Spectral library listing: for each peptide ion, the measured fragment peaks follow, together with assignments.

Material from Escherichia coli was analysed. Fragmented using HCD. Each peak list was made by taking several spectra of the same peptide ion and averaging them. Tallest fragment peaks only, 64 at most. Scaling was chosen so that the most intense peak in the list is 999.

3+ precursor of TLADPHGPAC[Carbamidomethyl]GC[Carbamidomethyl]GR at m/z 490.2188
120.081 → 143
129.102 → 208
130.087 → 78
136.076 → 35
142.122 → 54
143.118 → 56
147.113 → 120
157.133 → 36 (int(LA-28))
158.092 → 68 (y1-17)
166.061 → 117
169.133 → 42
175.119 → 275 (y1)
180.102 → 127
185.128 → 38 (int(LA))
187.144 → 999 (a2)
195.087 → 44 (int(HG))
207.125 → 97 (int(PH-28))
209.103 → 33
209.139 → 102
215.139 → 150 (b2)
219.149 → 67
226.118 → 35 (int(GPA))
235.119 → 361 (int(PH))
237.134 → 34
244.166 → 32
245.125 → 34
246.181 → 75
247.143 → 35
249.098 → 42
262.150 → 44
279.108 → 36
288.203 → 40
302.514 → 47
334.110 → 66
362.102 → 40
393.186 → 35
403.180 → 40
441.742 → 36
447.228 → 56
449.193 → 52 (y4)
459.216 → 32
460.187 → 33
464.188 → 52
472.277 → 133
473.239 → 98
474.234 → 35
481.228 → 35
481.735 → 71
482.230 → 57
486.200 → 235 (y9(2+))
494.230 → 49
525.720 → 83
534.727 → 216 (y10(2+))
609.223 → 45 (y5)
617.359 → 49
622.324 → 82
719.392 → 59
735.417 → 113
743.409 → 90
777.310 → 201 (y7)
817.317 → 38
832.338 → 35
834.333 → 543 (y8)
956.502 → 41
P(correct): 0.99